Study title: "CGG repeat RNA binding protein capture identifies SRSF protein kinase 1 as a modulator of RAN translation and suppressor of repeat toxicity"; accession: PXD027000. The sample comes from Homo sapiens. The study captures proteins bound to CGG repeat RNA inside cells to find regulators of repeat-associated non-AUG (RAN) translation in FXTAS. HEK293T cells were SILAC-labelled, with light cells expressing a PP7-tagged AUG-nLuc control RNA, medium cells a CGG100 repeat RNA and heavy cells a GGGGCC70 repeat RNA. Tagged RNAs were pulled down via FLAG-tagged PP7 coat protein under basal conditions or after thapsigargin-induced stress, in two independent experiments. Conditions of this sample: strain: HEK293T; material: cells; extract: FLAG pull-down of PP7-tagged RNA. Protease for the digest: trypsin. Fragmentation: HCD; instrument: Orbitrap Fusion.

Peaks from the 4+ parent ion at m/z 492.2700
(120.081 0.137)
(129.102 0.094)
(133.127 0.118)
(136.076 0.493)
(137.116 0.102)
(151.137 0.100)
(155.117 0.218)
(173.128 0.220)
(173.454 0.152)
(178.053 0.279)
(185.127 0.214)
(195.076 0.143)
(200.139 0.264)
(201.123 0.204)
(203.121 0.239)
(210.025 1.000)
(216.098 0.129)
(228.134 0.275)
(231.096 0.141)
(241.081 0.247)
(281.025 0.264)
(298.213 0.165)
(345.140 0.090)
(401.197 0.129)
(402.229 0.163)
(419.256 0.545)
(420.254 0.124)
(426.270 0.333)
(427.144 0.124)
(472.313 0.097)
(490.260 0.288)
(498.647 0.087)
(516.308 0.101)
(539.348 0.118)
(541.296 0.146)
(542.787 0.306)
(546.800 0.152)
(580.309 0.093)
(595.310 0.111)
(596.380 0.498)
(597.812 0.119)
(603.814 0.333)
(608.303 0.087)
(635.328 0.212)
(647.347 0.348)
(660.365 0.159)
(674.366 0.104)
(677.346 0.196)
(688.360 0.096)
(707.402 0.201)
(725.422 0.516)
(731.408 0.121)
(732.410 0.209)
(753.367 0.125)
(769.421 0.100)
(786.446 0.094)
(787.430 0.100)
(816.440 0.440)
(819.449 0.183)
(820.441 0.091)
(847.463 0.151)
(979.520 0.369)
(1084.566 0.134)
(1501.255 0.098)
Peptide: K[+4.0251]TGQPMINLYTDR[+6.0201]ETGK[+4.0251]
Confidence in the match: almost certain, 99%
Not ruled out: none
Mods: a SILAC label on K1, a heavy SILAC label on R13 and a SILAC label on K17 | Chemical formula: C77[13C]6H130[2H]8N24O28S | Precursor error: -1.4 ppm | Matched intensity: 30% | Protein match: RNA-binding protein FUS (FUS, P35637) | Residues: 316-332 | Taxon: Homo sapiens | Residues the ladder does not order: K1-Q4, T11-G16
Fragment ions:
151.137: y1+
816.440: y7+
979.520: y8+
490.260: y8++
546.800: y9++
603.814: y10++
660.365: y11++
419.256: b4+
516.308: b5+
647.347: b6+
133.127: y1-H2O+
595.310: y10-NH3++
402.229: b4-NH3+
201.123: b4-H2O++
820.441: b14-H2O++
136.076: immonium Y